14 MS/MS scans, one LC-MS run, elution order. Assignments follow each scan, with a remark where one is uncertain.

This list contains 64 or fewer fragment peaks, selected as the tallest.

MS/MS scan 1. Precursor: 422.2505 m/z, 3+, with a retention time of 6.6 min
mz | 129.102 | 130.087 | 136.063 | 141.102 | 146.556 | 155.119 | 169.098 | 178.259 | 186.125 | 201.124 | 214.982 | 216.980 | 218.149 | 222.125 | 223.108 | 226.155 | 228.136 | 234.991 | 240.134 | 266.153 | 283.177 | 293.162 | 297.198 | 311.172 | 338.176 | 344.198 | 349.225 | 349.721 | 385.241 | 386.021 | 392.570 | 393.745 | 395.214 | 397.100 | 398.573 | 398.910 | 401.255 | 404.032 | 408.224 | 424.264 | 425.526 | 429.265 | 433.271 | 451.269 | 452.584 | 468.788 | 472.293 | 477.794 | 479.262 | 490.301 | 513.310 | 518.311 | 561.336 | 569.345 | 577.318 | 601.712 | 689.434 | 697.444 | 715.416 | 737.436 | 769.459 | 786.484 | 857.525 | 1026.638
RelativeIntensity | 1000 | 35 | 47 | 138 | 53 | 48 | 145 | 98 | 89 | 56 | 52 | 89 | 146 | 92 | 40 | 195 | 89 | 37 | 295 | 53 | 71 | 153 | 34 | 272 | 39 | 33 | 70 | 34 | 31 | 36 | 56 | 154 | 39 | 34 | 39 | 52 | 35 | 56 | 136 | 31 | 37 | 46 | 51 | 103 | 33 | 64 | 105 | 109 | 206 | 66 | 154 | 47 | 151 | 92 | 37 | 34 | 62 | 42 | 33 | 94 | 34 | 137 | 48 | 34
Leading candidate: (pyro)-QKAPAPKASGKKA (almost certain)
Precursor error: -0.2 ppm
Cleavages seen: 9 of 12
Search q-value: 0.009
Organism: Homo sapiens
What each peak is: int. AP-CO = 141.10, int. AP = 169.10, int. GK = 186.13, y2-NH3 = 201.12, y2 = 218.15, b2-H2O = 222.13, b2-NH3 = 223.11, int. PK = 226.16, b2 = 240.13, a3 = 283.18, b3-H2O = 293.16, b3 = 311.17, b7-NH3^2 = 344.20, y12^3 = 385.24, y8^2 = 393.75, b4 = 408.22, y9^2 = 429.27, a5 = 451.27, y10-H2O^2 = 468.79, y5-H2O = 472.29, y10^2 = 477.79, b5 = 479.26, y5 = 490.30, y11^2 = 513.31, y6 = 561.34, int. PKASGK = 569.35, y7 = 689.43, y8-NH3 = 769.46, y8 = 786.48, y9 = 857.53

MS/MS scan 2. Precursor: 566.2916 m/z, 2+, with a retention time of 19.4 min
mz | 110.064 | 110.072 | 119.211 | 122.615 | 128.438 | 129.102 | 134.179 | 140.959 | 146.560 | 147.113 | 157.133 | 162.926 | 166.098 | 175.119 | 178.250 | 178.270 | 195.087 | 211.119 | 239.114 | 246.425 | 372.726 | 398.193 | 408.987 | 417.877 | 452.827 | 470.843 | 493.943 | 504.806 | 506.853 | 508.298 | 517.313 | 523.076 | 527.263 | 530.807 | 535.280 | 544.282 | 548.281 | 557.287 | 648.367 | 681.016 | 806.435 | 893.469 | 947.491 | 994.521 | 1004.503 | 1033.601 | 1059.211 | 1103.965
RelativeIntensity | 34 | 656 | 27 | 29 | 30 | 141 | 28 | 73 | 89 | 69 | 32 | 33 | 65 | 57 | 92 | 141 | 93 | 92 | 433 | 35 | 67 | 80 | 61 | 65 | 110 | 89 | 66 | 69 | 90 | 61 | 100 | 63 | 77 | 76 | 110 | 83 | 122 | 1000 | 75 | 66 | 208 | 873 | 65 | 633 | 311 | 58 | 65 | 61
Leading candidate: HTSSASVTSVR (highly likely)
Precursor error: +0.6 ppm
Cleavages seen: 5 of 10
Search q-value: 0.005
Organism: Homo sapiens
What each peak is: Imm-H = 110.07, y1 = 175.12, a2 = 211.12, b2 = 239.11, precursor-H2O^2 = 557.29, y6 = 648.37, y8 = 806.44, y9 = 893.47, y10 = 994.52

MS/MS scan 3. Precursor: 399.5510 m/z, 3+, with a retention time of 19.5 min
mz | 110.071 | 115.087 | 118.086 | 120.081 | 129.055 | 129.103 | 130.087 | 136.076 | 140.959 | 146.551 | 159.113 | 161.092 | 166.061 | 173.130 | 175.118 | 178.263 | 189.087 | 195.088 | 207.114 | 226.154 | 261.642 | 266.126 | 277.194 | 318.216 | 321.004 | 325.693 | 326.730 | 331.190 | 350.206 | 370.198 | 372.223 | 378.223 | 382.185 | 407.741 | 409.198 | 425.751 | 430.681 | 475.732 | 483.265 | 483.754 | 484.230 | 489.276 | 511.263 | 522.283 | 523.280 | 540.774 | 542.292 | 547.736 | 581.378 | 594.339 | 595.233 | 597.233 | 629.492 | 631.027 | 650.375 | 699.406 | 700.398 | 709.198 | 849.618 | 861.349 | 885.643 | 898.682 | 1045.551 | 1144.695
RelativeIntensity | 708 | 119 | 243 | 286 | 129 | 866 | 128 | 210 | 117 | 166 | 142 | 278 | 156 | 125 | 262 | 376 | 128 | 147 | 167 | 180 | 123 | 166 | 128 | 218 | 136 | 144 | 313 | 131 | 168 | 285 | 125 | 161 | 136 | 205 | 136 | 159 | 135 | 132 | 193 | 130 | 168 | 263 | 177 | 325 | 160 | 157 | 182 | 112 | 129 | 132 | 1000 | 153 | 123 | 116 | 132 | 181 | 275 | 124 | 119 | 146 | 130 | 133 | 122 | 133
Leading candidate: no peptide assigned

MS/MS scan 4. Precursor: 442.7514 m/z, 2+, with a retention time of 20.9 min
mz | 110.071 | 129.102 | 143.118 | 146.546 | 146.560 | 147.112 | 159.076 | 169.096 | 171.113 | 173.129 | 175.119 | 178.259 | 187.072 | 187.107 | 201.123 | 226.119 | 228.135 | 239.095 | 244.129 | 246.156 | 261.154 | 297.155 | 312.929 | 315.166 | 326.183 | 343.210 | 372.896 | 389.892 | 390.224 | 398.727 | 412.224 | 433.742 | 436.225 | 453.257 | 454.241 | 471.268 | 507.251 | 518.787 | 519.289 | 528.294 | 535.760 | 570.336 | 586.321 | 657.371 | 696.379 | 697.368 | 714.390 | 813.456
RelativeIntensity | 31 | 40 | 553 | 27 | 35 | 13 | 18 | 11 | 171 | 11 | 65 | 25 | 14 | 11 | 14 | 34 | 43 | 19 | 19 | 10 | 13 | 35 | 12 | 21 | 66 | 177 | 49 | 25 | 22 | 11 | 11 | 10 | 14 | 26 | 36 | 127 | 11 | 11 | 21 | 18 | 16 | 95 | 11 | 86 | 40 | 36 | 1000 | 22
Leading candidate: LGGSRGAPGL (highly likely)
Precursor error: +0.8 ppm
Cleavages seen: 6 of 9
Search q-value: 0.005
Organism: Homo sapiens
What each peak is: a2 = 143.12, int. AP = 169.10, b2 = 171.11, int. GAP = 226.12, b3 = 228.14, b4-H2O = 297.16, b4 = 315.17, precursor-H2O^2 = 433.74, b5-H2O = 453.26, b5-NH3 = 454.24, b5 = 471.27, b6 = 528.29, y6 = 570.34, y7 = 657.37, b8 = 696.38, y8-NH3 = 697.37, y8 = 714.39

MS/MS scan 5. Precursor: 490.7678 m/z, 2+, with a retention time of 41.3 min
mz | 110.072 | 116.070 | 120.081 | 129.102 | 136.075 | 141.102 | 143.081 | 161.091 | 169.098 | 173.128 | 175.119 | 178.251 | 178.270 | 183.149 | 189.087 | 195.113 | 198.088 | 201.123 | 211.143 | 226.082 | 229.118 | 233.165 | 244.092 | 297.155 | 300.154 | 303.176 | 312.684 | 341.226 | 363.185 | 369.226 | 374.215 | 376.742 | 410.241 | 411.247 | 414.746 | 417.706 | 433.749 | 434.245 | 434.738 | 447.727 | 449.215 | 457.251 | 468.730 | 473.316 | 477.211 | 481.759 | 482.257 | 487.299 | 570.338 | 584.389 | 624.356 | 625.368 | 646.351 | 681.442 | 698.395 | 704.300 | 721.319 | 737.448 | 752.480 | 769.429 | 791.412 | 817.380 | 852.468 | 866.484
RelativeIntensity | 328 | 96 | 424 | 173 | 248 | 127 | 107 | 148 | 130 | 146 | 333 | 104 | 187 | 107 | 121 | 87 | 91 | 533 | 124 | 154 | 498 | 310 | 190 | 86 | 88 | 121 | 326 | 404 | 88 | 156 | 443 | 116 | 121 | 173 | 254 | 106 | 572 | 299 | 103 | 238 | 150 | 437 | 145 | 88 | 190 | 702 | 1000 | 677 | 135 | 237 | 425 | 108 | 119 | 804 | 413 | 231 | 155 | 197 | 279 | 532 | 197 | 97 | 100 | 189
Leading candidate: QDLHLAQR (almost certain)
Precursor error: +1.1 ppm
Cleavages seen: 7 of 7
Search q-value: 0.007
Organism: Homo sapiens
What each peak is: Imm-H = 110.07, y1 = 175.12, b2-H2O = 226.08, b2 = 244.09, y2 = 303.18, y5^2 = 312.68, y6^2 = 369.23, y3 = 374.22, b4-NH3 = 477.21, precursor-H2O^2 = 481.76, precursor-NH3^2 = 482.26, y4 = 487.30, y5 = 624.36, y6 = 737.45, y7 = 852.47
Probable co-eluting peptide: IPAGAIPQGR/2 at m/z 490.29, with b2 = 211.14, b5 = 410.24, y4 = 457.25, y5 = 570.34, y7 = 698.40, y8 = 769.43, y9 = 866.48

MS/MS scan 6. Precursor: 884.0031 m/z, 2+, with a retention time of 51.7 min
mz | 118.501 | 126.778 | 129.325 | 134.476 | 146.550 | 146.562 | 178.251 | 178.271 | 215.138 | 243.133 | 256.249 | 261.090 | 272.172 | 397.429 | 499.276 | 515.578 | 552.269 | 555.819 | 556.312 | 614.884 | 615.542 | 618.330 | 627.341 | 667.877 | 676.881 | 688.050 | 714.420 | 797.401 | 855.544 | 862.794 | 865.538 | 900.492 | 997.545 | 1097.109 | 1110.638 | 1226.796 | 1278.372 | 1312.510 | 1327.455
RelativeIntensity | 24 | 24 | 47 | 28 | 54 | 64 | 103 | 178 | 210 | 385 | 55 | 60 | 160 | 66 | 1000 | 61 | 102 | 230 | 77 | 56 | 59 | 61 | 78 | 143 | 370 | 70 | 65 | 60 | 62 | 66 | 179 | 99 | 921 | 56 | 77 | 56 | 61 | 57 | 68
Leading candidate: unknown

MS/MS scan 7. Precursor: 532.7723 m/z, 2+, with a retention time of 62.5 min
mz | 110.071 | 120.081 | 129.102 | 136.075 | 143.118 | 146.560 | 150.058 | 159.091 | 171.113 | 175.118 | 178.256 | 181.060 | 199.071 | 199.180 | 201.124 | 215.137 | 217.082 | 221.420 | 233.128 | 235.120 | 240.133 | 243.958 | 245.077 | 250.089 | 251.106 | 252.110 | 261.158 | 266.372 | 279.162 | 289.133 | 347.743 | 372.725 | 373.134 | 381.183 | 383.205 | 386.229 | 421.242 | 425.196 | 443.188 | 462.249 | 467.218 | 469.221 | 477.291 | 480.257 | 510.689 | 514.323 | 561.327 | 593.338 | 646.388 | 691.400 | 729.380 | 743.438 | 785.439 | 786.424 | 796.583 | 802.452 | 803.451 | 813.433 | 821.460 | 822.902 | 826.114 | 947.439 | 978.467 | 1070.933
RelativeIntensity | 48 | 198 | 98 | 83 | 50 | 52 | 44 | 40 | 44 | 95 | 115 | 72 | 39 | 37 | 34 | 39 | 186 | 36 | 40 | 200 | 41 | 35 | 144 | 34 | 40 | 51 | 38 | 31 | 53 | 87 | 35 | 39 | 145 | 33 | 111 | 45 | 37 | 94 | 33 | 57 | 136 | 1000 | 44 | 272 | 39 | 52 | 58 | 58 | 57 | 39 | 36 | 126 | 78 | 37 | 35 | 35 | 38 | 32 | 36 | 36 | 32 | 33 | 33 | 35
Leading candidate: EDQVIYAAR (more likely than not)
What each peak is: Imm-Y = 136.08, y1 = 175.12, a2 = 217.08, b2 = 245.08, b3 = 373.13, y4 = 480.26, y5 = 593.34

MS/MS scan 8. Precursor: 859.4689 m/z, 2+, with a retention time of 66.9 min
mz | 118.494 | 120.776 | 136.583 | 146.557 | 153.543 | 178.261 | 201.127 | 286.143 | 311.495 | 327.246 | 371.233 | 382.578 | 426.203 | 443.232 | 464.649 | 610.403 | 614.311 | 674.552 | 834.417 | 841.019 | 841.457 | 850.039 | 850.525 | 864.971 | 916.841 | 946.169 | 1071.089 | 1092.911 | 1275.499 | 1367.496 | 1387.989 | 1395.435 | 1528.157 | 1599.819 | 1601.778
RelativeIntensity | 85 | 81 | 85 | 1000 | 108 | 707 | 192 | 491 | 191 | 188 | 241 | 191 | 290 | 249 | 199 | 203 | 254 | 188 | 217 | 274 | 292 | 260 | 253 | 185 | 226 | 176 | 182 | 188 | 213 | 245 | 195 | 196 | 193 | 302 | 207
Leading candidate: no confident match

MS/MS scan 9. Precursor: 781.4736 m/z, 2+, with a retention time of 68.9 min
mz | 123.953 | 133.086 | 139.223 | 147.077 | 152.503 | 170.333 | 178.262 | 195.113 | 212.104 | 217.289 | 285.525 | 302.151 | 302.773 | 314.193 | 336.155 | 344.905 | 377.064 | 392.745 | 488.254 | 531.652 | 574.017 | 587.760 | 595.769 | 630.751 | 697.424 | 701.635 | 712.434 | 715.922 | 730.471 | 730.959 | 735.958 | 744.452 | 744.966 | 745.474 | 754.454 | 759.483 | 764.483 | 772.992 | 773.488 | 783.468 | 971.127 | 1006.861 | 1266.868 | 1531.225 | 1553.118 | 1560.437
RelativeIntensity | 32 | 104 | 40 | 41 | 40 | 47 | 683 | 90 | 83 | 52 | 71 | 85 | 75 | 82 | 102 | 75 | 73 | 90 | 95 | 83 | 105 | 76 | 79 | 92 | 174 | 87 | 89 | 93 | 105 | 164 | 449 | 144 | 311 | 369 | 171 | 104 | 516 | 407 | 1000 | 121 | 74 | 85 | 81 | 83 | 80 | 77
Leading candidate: no peptide assigned

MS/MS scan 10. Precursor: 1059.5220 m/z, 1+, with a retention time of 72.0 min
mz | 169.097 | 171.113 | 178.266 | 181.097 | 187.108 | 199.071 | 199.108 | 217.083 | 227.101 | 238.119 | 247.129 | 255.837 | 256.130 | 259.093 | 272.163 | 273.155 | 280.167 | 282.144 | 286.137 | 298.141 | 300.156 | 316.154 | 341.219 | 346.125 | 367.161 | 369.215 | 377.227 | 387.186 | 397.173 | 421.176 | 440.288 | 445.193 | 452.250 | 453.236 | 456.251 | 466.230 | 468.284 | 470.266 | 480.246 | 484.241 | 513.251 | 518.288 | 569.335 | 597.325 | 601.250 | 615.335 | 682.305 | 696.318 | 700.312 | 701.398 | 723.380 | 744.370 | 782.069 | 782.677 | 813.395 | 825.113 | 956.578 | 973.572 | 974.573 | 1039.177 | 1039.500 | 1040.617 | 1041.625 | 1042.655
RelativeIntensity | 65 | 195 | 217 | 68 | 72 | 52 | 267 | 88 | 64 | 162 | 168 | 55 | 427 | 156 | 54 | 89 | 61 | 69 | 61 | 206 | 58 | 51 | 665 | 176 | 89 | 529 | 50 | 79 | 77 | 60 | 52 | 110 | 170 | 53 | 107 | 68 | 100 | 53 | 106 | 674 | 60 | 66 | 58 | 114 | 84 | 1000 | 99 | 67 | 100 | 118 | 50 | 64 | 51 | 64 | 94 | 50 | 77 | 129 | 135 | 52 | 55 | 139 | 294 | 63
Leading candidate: VSEEPTGIDL (highly likely)
Precursor error: +1.5 ppm
Cleavages seen: 6 of 9
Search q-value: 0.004
Organism: Homo sapiens
What each peak is: b2 = 187.11, int. PTG-H2O = 238.12, y2 = 247.13, int. PTG = 256.13, b3 = 316.15, int. SEE = 346.13, int. PTGI = 369.22, int. TGID = 387.19, b4 = 445.19, int. PTGID = 484.24, y5 = 518.29, y6-H2O = 597.33, y6 = 615.34, b7-H2O = 682.31, b7 = 700.31, y7 = 744.37, b8 = 813.40

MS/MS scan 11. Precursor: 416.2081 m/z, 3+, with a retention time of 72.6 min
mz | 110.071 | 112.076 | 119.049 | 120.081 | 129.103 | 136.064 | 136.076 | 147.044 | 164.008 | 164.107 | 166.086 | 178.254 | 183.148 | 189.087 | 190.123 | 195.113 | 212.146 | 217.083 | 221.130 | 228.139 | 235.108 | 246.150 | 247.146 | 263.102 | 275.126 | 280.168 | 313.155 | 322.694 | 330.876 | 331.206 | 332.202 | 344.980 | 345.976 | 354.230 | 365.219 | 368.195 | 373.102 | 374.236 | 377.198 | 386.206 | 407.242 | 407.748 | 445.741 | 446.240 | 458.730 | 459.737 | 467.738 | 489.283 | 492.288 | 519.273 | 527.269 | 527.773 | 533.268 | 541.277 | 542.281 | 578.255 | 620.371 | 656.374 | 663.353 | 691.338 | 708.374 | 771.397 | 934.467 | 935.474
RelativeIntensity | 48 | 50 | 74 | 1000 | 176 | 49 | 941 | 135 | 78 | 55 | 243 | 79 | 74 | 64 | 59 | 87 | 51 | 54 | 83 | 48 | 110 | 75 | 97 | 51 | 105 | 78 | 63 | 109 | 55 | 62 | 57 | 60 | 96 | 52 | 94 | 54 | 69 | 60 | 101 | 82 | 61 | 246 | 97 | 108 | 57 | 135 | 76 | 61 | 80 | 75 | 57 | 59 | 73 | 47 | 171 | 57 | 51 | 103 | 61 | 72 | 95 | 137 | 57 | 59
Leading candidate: YEREIKDFF (highly likely)
Precursor error: -0.4 ppm
Cleavages seen: 5 of 8
What each peak is: Imm-F = 120.08, Imm-Y = 136.08, y1 = 166.09, int. DF-CO = 235.11, int. DF = 263.10, y2 = 313.16, b7-H2O^2 = 458.73, b7^2 = 467.74, y8-H2O^2 = 533.27, b8^2 = 541.28, y8^2 = 542.28, b4 = 578.26, b5 = 691.34, b7 = 934.47, b7+i = 935.47

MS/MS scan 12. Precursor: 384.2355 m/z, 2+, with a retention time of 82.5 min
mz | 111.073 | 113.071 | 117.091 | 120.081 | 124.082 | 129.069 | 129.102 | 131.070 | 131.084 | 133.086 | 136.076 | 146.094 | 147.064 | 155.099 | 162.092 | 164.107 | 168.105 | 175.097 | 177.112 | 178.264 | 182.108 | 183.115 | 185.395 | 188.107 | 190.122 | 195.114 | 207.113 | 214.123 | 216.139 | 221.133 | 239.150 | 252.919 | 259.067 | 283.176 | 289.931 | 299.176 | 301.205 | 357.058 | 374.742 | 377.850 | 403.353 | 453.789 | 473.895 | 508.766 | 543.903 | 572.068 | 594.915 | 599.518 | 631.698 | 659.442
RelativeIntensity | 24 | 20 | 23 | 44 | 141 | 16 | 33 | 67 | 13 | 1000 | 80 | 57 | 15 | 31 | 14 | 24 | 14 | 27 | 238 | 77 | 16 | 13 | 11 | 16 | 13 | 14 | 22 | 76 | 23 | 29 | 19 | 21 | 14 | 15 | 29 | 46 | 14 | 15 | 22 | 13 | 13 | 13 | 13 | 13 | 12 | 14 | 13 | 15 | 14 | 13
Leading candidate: no reliable match

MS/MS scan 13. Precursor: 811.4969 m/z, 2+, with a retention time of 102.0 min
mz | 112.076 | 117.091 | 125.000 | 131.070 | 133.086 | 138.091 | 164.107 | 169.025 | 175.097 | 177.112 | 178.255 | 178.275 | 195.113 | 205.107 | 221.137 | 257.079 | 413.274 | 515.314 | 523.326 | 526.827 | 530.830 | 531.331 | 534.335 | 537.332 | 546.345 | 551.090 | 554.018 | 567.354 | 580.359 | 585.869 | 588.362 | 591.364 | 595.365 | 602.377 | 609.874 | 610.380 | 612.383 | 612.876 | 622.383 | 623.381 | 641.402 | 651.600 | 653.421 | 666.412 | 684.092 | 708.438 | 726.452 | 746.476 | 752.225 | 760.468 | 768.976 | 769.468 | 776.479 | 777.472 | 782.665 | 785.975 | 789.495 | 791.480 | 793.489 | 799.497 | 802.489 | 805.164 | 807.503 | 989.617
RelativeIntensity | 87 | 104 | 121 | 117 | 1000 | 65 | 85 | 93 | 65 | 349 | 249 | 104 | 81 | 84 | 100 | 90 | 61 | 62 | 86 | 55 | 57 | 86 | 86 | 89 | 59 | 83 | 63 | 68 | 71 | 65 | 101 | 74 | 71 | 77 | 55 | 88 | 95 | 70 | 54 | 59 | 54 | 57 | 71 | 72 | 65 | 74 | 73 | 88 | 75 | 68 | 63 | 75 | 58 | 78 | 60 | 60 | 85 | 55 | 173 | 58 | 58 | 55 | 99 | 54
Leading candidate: not identified

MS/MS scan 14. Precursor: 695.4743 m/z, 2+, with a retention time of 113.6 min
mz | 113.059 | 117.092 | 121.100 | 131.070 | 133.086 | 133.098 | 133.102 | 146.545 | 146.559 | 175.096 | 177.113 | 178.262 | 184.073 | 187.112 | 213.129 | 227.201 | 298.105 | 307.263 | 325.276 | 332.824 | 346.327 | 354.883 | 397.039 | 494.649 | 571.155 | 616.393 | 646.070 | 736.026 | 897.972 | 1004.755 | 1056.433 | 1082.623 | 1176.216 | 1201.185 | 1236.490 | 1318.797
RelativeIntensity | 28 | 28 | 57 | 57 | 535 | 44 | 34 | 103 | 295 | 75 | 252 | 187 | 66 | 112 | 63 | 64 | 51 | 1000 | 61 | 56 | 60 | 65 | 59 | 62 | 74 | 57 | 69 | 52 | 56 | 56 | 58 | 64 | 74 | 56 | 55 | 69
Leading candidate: no confident match

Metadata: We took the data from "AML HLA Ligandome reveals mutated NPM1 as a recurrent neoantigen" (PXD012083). Species of origin: Homo sapiens. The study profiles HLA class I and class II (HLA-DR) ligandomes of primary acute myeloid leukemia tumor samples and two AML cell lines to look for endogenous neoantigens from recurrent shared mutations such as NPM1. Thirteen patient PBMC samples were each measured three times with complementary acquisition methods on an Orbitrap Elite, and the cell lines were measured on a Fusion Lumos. Experimental condition: clinical group: acute myeloid leukemia; extract: HLA-bound peptides (immunoprecipitation). Data were acquired on peptides that had not been treated with a protease. Fragment ions were generated by HCD.